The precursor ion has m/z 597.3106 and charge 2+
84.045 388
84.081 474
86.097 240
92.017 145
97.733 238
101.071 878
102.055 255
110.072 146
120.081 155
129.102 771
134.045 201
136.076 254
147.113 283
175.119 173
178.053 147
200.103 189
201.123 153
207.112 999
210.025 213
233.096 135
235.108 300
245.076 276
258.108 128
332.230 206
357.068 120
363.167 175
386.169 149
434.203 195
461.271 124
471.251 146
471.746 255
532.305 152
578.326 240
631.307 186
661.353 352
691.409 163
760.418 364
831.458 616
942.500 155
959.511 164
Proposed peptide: SFQAVEAEKGK
Probability: 99%
Runners-up: n/a
Modified residues: none; Molecular formula: C52H84N14O18; Theoretical neutral mass: 1192.6088 Da; Error: -1.8 ppm; Explained intensity: 67%; Cleavages seen: 8 of 10; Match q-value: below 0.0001
Annotated peaks:
147.11 y1
332.23 y3
461.27 y4
532.31 y5
661.35 y6
760.42 y7
831.46 y8
959.51 y9
235.11 b2
363.17 b3
434.20 b4
129.10 y1-18
471.75 y9-17(2+)
207.11 a2
200.10 internal-QA
84.05 imm. E-18
84.08 imm. K-17
101.07 imm. Q
102.06 imm. E
120.08 imm. F

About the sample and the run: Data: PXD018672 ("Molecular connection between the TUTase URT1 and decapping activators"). The sample under study is from Arabidopsis thaliana. Protease used: trypsin.